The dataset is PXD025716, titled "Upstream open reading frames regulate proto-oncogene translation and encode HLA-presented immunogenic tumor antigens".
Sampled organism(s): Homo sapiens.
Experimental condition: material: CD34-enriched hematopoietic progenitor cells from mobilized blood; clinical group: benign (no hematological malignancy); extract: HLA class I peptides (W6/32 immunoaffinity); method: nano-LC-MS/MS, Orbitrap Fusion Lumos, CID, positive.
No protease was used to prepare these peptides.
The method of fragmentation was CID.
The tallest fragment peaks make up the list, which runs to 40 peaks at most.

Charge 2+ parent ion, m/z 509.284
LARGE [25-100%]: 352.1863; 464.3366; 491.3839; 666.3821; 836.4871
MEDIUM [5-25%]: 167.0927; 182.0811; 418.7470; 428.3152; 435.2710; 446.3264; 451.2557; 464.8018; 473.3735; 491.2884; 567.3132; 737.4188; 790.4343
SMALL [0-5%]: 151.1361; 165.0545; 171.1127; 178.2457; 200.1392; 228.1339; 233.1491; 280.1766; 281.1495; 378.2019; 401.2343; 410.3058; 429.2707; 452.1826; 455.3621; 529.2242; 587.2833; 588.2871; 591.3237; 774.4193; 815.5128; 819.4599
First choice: NIPEIVAVY
Reliability: 99%
Molecular formula: C48H76N10O14 | Calculated monoisotopic mass: 1016.5542 Da | Cleavages seen: 5 of 8 | From protein: Uncharacterized protein CXorf38 (CXorf38, Q8TB03) | Species: Homo sapiens | Precursor neutral mass: 1016.553 Da
Annotated peaks:
171.1127  VA internal
182.0811  y1
200.1392  a2
228.1339  b2
281.1495  y2
352.1863  y3
451.2557  y4
567.3132  b5
666.3821  b6
737.4188  b7
790.4343  y7
819.4599  b8-NH3
836.4871  b8